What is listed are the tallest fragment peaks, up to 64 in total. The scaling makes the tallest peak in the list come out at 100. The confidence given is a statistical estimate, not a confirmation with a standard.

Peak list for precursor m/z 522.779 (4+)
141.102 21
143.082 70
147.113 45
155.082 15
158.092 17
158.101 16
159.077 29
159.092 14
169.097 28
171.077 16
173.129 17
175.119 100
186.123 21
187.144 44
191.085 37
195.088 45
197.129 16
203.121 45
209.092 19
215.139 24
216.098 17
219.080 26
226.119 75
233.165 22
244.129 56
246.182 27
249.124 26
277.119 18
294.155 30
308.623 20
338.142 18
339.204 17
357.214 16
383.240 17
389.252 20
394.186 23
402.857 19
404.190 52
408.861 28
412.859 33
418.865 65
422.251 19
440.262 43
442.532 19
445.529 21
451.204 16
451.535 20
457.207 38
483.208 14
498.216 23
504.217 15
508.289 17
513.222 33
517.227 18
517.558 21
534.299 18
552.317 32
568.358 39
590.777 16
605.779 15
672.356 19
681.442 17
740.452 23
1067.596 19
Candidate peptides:
* ASMVDKIFEGNTNIKGHVK 0.99
Explained intensity: 17%; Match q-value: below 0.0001; Protein match: Coagulation factor V (F5, F7DZ01); Location: 2213-2231; Species: Equus caballus; Residues the ladder does not order: A1-S2, M3-D5, K6-I7, F8-E9, G10-N13
Assigned peaks:
y1 147.113
y2 246.182
y3 383.240
y4 440.262
y5 568.358
y6 681.442
y10 1067.596
y10^2+ 534.299
y12^2+ 672.356
b2 159.077
b5 504.217
y4-H2O 422.251

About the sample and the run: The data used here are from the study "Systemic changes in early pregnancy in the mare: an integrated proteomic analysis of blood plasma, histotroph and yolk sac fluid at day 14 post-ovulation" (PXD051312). Organism of origin: Equus caballus. Plasma lysed in Na2CO3 with inhibitors, sonicated, urea/thiourea denatured, reduced (DTT), alkylated (iodoacetamide), Lys-C/trypsin digested, lipids precipitated with formic acid, desalted; processed in batches of 12; LC-MS/MS on Orbitrap (Exactive Plus / Exploris 480). Enzyme: trypsin. Fragmented using HCD.